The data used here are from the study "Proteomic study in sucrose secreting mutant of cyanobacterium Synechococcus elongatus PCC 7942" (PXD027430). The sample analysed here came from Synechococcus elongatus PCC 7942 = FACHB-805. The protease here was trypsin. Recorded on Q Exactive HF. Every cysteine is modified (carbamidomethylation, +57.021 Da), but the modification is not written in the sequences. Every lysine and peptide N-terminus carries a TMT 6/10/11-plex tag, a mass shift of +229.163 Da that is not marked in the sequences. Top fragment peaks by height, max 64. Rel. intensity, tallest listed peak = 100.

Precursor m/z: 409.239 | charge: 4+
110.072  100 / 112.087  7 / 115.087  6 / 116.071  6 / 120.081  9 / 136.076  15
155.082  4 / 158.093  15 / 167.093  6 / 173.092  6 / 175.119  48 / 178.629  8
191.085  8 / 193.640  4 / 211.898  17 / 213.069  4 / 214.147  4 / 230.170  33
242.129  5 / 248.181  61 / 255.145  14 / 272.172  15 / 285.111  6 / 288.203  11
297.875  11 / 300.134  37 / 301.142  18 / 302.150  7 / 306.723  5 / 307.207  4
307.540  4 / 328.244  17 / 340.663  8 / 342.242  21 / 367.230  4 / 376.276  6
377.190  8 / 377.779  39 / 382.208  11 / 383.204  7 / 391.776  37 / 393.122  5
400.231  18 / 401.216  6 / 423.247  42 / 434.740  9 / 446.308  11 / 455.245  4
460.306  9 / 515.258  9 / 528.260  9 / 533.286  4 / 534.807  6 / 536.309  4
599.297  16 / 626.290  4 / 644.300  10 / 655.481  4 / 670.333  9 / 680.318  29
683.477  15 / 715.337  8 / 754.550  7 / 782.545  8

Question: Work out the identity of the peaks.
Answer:
175.119: y1
272.172: y2
400.231: y3
515.258: y4
644.300: y5
715.337: y6
193.640: b1^2+
306.723: b3^2+
683.477: b4
342.242: b4^2+
782.545: b5
391.776: b5^2+
460.306: b6^2+
307.207: b6^3+
158.093: y1-NH3
255.145: y2-NH3
383.204: y3-NH3
626.290: y5-H2O
655.481: a4
754.550: a5
110.072: immonium H
112.087: immonium R-NH3
230.170: whole tag
307.540: b6^3+ M+1

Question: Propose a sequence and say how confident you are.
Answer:
  RLIAVHAEDQPR (confident, 99%)

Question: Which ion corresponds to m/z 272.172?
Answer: That's y2 at m/z 272.172, in other words the last 2 residues (PR), charge 1+.

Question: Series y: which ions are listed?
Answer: y1, y2, y3, y4, y5 and y6.

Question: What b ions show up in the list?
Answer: b1, b3, b4, b5 and b6.

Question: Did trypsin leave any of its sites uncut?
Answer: It contains 1, located after R1.